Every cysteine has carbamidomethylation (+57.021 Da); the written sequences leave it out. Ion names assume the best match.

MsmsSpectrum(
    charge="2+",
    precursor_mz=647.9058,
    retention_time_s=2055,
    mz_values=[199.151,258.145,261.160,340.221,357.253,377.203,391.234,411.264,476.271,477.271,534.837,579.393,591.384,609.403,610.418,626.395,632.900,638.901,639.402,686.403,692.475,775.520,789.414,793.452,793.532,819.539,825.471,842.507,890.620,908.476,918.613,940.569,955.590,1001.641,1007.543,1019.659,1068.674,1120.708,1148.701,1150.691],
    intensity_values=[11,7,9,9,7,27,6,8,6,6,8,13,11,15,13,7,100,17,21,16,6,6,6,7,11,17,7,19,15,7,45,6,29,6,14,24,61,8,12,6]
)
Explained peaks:
* 377.203 = y3 +TEK
* 476.271 = y4 +V
* 686.403 = y6 +PI
* 842.507 = y7 +R
* 955.590 = y8 +I
* 1068.674 = y9 +I
* 534.837 = y9^2+
* 591.384 = y10^2+ +I
* 340.221 = b3 +(+26)-SII
* 609.403 = b5 +IR
* 819.539 = b7 +PI
* 918.613 = b8 +V
* 1019.659 = b9 +T
* 1148.701 = b10 +E
* 258.145 = y2-H2O
* 825.471 = y7-NH3
* 1001.641 = b9-H2O
* 890.620 = a8
* 1120.708 = a10
* 638.901 = parent-H2O^2+
* 639.402 = parent-NH3^2+
Proposed sequence: (+26)-SIIIRPIVTEK (high, 85%) or other (very low, 15%)
Modifications: an acetaldehyde adduct on the N-terminus; Monoisotopic mass: 1293.8020 Da; Error: -3.8 ppm; Cleavages seen: 9 of 10; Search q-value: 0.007; Measured neutral mass: 1293.797 Da

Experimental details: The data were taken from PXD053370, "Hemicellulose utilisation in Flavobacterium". The specimen is from Flavobacterium sp. F52. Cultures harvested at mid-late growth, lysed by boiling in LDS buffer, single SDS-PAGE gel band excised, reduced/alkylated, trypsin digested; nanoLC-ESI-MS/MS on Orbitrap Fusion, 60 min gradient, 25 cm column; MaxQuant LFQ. Sample conditions: material: whole cells; medium: minimal A medium with glucose. The digestion used trypsin. These spectra were measured on Orbitrap Fusion.